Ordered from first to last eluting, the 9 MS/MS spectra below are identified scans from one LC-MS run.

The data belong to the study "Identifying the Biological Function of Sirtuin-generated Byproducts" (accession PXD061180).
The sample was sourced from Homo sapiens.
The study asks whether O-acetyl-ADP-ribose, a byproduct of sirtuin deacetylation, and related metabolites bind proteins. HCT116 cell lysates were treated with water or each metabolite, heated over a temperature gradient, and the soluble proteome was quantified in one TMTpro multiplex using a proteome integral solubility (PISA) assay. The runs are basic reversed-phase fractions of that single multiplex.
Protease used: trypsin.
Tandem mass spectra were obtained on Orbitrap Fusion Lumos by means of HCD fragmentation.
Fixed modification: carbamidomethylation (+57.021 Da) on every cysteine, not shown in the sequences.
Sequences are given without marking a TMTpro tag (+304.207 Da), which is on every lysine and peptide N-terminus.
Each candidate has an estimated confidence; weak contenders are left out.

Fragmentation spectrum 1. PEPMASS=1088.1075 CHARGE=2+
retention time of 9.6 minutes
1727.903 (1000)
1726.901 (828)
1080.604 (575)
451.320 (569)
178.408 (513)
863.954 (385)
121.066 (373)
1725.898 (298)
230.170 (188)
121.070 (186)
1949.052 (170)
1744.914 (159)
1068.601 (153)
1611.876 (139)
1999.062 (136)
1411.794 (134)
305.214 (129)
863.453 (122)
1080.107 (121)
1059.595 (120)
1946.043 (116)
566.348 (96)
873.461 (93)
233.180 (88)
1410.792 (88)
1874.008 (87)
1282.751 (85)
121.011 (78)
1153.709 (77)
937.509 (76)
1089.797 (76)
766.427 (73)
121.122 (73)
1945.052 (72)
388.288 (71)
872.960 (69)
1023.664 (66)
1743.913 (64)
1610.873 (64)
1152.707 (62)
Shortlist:
- RKEEEEAEDK | 0.90
Modifications: only the fixed ones | Calculated monoisotopic mass: 2174.2001 Da | Error: +0.2 ppm | Bonds covered: 3 of 9 | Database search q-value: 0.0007 | Protein match: Calreticulin (CALR, P27797) | Position in protein: 376-385 | Order not shown by the fragments: R1-E6, A7-E8
Peaks accounted for: 451.320: y1, 566.348: y2, 766.427: y4, 305.214: tag ion

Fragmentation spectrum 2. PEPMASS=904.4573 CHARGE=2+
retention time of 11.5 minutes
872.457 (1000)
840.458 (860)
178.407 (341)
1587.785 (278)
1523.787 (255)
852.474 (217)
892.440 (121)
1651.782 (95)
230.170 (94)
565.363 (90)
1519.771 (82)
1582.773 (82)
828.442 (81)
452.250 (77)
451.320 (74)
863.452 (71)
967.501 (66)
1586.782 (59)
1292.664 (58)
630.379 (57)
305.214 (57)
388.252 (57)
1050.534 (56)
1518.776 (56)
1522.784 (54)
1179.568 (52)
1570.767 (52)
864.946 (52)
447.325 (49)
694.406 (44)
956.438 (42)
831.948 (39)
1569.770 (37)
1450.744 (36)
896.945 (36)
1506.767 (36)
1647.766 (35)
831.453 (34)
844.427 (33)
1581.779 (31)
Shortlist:
- M(ox)IEM(ox)DGTENK | 0.90
Modifications: oxidation on M1 and oxidation on M4 | Calculated monoisotopic mass: 1806.8989 Da | Error: +0.6 ppm | Bonds covered: 6 of 9 | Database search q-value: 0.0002 | Protein match: Alpha-enolase (ENO1, P06733) | Position in protein: 94-103 | Order not shown by the fragments: I2-M4, G6-T7
Peaks accounted for: 451.320: y1, 565.363: y2, 694.406: y3, 852.474: y5, 967.501: y6, 452.250: b1, 956.438: b5, 1050.534: y7-64, 1292.664: y9-64, 630.379: b3-64, 892.440: b5-64, 872.457: p-64(2+), 305.214: tag ion

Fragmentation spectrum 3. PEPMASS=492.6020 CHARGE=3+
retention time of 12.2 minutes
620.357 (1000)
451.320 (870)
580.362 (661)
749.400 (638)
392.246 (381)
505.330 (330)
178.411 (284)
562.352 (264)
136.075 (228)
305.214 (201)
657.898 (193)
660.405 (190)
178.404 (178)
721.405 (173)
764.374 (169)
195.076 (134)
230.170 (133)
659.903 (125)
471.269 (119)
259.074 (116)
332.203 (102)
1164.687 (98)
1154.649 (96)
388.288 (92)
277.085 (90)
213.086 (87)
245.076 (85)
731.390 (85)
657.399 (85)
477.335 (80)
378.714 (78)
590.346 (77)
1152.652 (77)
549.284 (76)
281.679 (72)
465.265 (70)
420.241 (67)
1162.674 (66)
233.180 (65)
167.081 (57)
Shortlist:
- SLDEM(ox)EK | 0.99
Modifications: oxidation on M5 | Calculated monoisotopic mass: 1474.7834 Da | Error: +0.5 ppm | Bonds covered: 6 of 6 | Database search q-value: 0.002 | Protein match: Splicing factor, proline- and glutamine-rich (SFPQ, P23246) | Position in protein: 496-502 | Order not shown by the fragments: none
Peaks accounted for: 451.320: y1, 580.362: y2, 392.246: b1, 505.330: b2, 620.357: b3, 749.400: b4, 562.352: y2-18, 281.679: y2-18(2+), 731.390: b4-18, 477.335: a2, 721.405: a4, 471.269: p-64(3+), 245.076: int DE, 259.074: int EM(ox)-18, 277.085: int EM(ox), 305.214: tag ion

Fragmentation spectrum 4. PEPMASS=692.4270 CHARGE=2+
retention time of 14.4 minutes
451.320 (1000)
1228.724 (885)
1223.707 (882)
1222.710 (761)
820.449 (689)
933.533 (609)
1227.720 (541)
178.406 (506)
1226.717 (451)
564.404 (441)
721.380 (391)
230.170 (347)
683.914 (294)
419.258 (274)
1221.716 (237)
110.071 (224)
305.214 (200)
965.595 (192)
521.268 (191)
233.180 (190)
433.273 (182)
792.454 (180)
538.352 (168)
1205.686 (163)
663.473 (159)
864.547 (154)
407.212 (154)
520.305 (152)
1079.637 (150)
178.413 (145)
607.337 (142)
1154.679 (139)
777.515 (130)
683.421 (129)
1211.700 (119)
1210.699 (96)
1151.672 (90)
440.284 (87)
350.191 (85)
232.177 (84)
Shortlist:
- NTSNVIK | 0.99
Modifications: only the fixed ones | Calculated monoisotopic mass: 1382.8379 Da | Error: +1.1 ppm | Bonds covered: 6 of 6 | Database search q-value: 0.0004 | Protein match: Fucose-1-phosphate guanylyltransferase (FPGT, O14772) | Position in protein: 332-338 | Order not shown by the fragments: none
Peaks accounted for: 451.320: y1, 564.404: y2, 663.473: y3, 777.515: y4, 864.547: y5, 965.595: y6, 419.258: b1, 520.305: b2, 607.337: b3, 721.380: b4, 820.449: b5, 933.533: b6, 792.454: a5, 683.421: p-18(2+), 683.914: p-17(2+), 305.214: tag ion

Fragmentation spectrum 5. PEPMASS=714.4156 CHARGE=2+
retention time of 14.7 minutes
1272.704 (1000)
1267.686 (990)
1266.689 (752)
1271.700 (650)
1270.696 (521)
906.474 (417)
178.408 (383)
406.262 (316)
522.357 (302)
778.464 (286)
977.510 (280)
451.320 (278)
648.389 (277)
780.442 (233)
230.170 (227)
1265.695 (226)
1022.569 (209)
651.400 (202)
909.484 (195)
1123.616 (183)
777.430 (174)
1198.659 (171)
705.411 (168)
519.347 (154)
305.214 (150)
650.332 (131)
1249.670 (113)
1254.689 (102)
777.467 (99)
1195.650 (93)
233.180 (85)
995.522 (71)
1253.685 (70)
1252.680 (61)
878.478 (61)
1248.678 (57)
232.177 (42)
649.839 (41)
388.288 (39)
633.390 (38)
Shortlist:
- TLEEEAK | 0.99
Modifications: only the fixed ones | Calculated monoisotopic mass: 1426.8165 Da | Error: +0.1 ppm | Bonds covered: 6 of 6 | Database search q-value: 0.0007 | Protein match: Myosin-9 (MYH9, P35579) | Position in protein: 1175-1181 | Order not shown by the fragments: none
Peaks accounted for: 451.320: y1, 522.357: y2, 651.400: y3, 780.442: y4, 909.484: y5, 1022.569: y6, 406.262: b1, 519.347: b2, 648.389: b3, 777.430: b4, 906.474: b5, 977.510: b6, 633.390: y3-18, 878.478: a5, 705.411: p-18(2+), 305.214: tag ion

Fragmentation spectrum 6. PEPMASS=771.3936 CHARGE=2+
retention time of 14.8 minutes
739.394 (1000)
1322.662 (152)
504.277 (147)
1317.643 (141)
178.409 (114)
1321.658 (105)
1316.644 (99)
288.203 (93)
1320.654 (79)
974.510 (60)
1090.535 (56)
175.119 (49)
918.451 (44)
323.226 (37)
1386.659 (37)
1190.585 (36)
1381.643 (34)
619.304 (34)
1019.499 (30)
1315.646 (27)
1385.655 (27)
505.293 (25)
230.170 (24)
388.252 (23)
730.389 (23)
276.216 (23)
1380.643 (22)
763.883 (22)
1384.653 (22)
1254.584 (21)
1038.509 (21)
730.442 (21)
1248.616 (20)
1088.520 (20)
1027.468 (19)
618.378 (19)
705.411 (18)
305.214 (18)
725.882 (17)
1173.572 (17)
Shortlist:
- M(ox)ATGIEDSELR | 0.99
Modifications: oxidation on M1 | Calculated monoisotopic mass: 1540.7728 Da | Error: -0.1 ppm | Bonds covered: 7 of 10 | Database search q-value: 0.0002 | Protein match: Cullin-4A (CUL4A, Q13619) | Position in protein: 615-625 | Order not shown by the fragments: G4-E6, S8-E9
Peaks accounted for: 175.119: y1, 288.203: y2, 504.277: y4, 619.304: y5, 918.451: y8, 1019.499: y9, 1090.535: y10, 1038.509: b7, 1254.584: b9, 730.442: b5-64, 974.510: b7-64, 1190.585: b9-64, 739.394: p-64(2+), 305.214: tag ion

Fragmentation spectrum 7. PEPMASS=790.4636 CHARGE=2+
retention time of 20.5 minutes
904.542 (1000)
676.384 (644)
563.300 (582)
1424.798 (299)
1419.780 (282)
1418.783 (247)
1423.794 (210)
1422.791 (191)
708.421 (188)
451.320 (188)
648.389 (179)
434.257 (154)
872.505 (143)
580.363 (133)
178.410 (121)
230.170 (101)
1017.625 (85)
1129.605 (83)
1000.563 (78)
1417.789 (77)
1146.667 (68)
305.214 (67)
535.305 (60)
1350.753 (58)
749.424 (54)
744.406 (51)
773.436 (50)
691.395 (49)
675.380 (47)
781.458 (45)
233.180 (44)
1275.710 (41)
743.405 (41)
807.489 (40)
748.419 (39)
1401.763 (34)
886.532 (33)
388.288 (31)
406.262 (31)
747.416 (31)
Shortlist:
- EEIPVQEK | 0.99
Modifications: only the fixed ones | Calculated monoisotopic mass: 1578.9114 Da | Error: +0.8 ppm | Bonds covered: 7 of 7 | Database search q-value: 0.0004 | Protein match: RAD51-associated protein 1 (RAD51AP1, Q96B01) | Position in protein: 58-65 | Order not shown by the fragments: none
Peaks accounted for: 451.320: y1, 580.363: y2, 708.421: y3, 807.489: y4, 904.542: y5, 1017.625: y6, 1146.667: y7, 434.257: b1, 563.300: b2, 676.384: b3, 773.436: b4, 872.505: b5, 1000.563: b6, 1129.605: b7, 691.395: y3-17, 886.532: y5-18, 406.262: a1, 535.305: a2, 648.389: a3, 781.458: p-18(2+), 305.214: tag ion

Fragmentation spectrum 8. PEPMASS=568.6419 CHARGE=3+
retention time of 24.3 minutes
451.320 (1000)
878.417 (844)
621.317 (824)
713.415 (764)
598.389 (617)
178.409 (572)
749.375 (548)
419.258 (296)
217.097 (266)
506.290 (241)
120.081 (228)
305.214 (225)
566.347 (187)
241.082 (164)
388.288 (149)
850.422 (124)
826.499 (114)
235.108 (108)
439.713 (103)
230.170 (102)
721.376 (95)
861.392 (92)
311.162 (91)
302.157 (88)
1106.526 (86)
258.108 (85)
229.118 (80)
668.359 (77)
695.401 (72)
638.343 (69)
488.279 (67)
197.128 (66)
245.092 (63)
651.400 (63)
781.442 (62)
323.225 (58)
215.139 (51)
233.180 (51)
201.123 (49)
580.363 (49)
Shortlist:
- NSDQEIDFK | 0.99
Modifications: only the fixed ones | Calculated monoisotopic mass: 1702.9023 Da | Error: +0.9 ppm | Bonds covered: 8 of 8 | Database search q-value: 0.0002 | Protein match: Protein S100-A5 (S100A5, P33763) | Position in protein: 62-70 | Order not shown by the fragments: none
Peaks accounted for: 451.320: y1, 598.389: y2, 713.415: y3, 826.499: y4, 419.258: b1, 506.290: b2, 621.317: b3, 749.375: b4, 878.417: b5, 1106.526: b7, 695.401: y3-18, 488.279: b2-18, 861.392: b5-17, 721.376: a4, 850.422: a5, 201.123: int ID-28, 229.118: int ID, 258.108: int QE, 120.081: imm F, 305.214: tag ion

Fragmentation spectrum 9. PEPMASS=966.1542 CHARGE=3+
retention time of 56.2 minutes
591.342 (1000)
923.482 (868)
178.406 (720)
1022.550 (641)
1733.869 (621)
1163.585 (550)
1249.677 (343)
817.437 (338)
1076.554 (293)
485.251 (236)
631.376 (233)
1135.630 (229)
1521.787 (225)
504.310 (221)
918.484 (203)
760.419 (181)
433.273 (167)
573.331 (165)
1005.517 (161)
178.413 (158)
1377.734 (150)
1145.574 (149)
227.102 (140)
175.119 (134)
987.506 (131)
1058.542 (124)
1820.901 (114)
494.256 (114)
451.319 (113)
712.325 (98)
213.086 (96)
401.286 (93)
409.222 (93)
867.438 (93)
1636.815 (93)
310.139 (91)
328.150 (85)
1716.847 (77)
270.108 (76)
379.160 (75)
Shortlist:
- QASPETSASPDGSQNLVYETELLR | 0.99
Modifications: only the fixed ones | Calculated monoisotopic mass: 2895.4423 Da | Error: -0.5 ppm | Bonds covered: 19 of 23 | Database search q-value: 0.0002 | Protein match: Golgin subfamily B member 1 (GOLGB1, Q14789) | Position in protein: 3008-3031 | Order not shown by the fragments: P4-E5, G12-S13, T20-E21
Peaks accounted for: 175.119: y1, 401.286: y3, 631.376: y5, 760.419: y6, 923.482: y7, 1022.550: y8, 1135.630: y9, 1249.677: y10, 1377.734: y11, 1521.787: y13, 1636.815: y14, 1733.869: y15, 867.438: y15(2+), 1820.901: y16, 433.273: b1, 504.310: b2, 591.342: b3, 817.437: b5, 918.484: b6, 1005.517: b7, 1076.554: b8, 1163.585: b9, 1716.847: y15-17, 573.331: b3-18, 987.506: b7-18, 1058.542: b8-18, 1145.574: b9-18, 213.086: int PD, 227.102: int PE, 270.108: int PDG, 310.139: int PET-18, 328.150: int PET